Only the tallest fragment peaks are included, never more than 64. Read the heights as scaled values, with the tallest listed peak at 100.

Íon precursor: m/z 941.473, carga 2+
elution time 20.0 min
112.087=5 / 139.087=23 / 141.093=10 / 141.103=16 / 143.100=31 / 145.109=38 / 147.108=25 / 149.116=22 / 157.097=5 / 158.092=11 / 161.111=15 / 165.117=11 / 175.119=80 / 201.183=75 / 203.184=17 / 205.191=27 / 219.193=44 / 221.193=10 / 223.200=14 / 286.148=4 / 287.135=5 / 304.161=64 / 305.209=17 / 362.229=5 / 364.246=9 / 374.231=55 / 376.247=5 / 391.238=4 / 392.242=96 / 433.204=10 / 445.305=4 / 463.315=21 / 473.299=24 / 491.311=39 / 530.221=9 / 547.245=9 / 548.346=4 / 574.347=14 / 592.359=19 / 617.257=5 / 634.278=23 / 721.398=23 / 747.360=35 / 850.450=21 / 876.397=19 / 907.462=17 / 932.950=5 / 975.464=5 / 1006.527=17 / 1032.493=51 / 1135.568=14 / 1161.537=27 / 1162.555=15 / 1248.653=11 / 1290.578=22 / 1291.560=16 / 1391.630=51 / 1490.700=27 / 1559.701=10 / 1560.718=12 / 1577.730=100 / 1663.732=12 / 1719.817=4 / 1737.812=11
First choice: [iTRAQ8plex]-SVTEQ[Deamidated]GVELSNEER (99%)
Modifications: an iTRAQ 8-plex tag on the N-terminus and deamidation on Q5; Formula: C70[13C]7H128N21[15N]O32; Cleavages seen: 13 of 13; Protein match: Tyrosine 3-monooxygenase/tryptophan 5-monooxygenase activation protein beta (A0A3Q1EX48); Residues: 28-41; Taxon: Acanthochromis polyacanthus
Assignments: 112.087 R-NH3 immonium, 157.097 int. GV, 158.092 y1-NH3, 175.119 y1, 286.148 y2-H2O, 287.135 y2-NH3, 304.161 y2, 305.209 whole tag, 364.246 a1, 392.242 b1, 433.204 y3, 463.315 a2, 473.299 b2-H2O, 491.311 b2, 530.221 y4-NH3, 547.245 y4, 574.347 b3-H2O, 592.359 b3, 617.257 y5-NH3, 634.278 y5, 721.398 b4, 747.360 y6, 850.450 b5, 876.397 y7, 907.462 b6, 932.950 parent-NH3++, 975.464 y8, 1006.527 b7, 1032.493 y9, 1135.568 b8, 1161.537 y10, 1248.653 b9, 1290.578 y11, 1391.630 y12, 1490.700 y13

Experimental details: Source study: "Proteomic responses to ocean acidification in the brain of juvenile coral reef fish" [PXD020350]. Organism: Acanthochromis polyacanthus. Sample details: material: whole brain; time: juvenile, 5 weeks old; extract: protein, tryptic peptides, SCX fractionated; mixed channels: control and elevated CO2 (short-term, long-term, inter-generational) for sensitive and tolerant parental phenotypes. Enzyme used for proteolysis: trypsin. Instrument for these spectra: Q Exactive HF.